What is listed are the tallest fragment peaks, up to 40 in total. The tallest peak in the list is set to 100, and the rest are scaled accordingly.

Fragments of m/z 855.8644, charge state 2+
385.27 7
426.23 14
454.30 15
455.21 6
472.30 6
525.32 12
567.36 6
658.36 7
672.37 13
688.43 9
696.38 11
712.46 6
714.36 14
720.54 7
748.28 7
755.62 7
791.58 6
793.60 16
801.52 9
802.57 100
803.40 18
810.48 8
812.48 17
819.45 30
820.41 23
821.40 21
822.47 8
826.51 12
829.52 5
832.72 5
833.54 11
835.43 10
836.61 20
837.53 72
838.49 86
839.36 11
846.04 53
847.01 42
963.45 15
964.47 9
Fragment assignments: none made
Interpretation: no peptide assigned
Neutral mass: 1709.714 Da

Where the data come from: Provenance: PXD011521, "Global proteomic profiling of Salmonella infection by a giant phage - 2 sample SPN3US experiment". The protease here was trypsin. These spectra were measured on LTQ Orbitrap Velos. MS2 resolution: low (0.5 m/z tolerance).